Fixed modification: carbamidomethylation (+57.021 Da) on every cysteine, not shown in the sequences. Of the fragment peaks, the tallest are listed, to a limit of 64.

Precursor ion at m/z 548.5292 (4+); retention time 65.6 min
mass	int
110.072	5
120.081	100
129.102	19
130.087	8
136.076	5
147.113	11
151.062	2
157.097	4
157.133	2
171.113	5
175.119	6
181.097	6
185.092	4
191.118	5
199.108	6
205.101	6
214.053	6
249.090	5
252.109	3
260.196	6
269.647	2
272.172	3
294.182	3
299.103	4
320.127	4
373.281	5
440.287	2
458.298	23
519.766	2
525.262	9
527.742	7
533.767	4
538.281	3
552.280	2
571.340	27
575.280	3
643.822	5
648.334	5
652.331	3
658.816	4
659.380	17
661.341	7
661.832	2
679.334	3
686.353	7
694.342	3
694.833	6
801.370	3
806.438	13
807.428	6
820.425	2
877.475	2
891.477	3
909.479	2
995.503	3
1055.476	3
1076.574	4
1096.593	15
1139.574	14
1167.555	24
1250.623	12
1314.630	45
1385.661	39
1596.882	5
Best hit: TM(+15.99)AASHERPGIFAFSNPTIK (prob. 99%)
Mods: oxidation on M2
Molecular formula: C97H151N27O29S
Precursor error: -0.7 ppm
Cleavages seen: 9 of 19
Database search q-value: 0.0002
Measured neutral mass: 2190.088 Da
Peak labels: Imm-H 110.072, Imm-F 120.081, y1-H2O 129.102, y1-NH3 130.087, y1 147.113, int GI 171.113, int PT-H2O 181.097, b2-CH4SO 185.092, int PT 199.108, b2 249.090, y2 260.196, b3 320.127, y4-H2O 440.287, y4 458.298, b10++ 527.742, b11-H2O++ 575.280, y18+++ 648.334, b15-H2O++ 801.370, y7 806.438, y8 877.475, b11 1167.555, b12-CH4SO 1250.623, b12 1314.630, b13 1385.661

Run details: Derived from Drosophila melanogaster. Sample details: strain: w1118; material: sperm from seminal vesicles; time: 7 days old; medium: cornmeal medium. Cleaved with trypsin. Analysis was carried out on Q Exactive.